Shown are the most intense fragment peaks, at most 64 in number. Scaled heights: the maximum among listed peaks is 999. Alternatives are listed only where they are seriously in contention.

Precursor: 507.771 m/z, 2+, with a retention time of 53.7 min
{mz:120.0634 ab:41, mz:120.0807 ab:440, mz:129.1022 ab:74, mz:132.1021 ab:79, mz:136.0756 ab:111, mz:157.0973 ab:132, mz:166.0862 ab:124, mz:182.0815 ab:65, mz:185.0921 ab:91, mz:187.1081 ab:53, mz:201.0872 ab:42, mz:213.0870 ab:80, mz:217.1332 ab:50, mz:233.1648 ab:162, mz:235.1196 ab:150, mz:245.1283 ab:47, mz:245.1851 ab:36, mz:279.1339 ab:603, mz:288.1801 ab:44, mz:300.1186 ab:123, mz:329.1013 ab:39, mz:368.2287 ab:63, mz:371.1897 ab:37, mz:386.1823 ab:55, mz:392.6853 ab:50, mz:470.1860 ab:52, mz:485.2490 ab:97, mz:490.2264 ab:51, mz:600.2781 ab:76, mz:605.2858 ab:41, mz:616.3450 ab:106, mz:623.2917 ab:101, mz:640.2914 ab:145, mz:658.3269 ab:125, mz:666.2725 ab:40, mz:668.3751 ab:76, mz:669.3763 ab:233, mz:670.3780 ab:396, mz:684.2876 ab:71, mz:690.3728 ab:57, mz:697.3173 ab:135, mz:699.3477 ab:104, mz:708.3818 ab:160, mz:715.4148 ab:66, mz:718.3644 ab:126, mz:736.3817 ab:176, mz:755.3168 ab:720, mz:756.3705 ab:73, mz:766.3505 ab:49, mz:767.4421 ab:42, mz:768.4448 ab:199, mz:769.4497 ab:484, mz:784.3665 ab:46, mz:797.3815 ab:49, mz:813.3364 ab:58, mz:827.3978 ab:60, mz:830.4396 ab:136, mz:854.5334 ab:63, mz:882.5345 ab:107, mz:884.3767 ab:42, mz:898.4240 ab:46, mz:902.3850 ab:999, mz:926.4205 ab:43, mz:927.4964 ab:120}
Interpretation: SPDVFTHVL
ID confidence: near certain, 99%
Other possibilities: none close
Modifications: none | Chemical formula: C47H71N11O14 | Cleavages seen: 7 of 8 | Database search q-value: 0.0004 | Taxon: Homo sapiens | Order not shown by the fragments: F5-T6
Identified fragments:
imm F 120.0807
y1 132.1021
a2 157.0973
b2 185.0921
b3 300.1186
y3 368.2287
b7++ 392.6853
y5 616.3450
y6 715.4148
a7 756.3705
b7-H2O 766.3505
b7 784.3665
y7 830.4396
y8 927.4964

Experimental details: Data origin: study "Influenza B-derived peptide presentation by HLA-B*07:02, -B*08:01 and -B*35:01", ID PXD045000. The sample comes from Homo sapiens. Sample details: strain: C1R.B*35:01; material: B-lymphoblastoid cells; genotype: transfected with HLA-B*35:01; treatment: uninfected; extract: HLA class I peptides immunopurified with W6/32 antibody; fraction: pool 5. Digestion: none; peptides measured without protease treatment. Acquisition instrument: Q Exactive.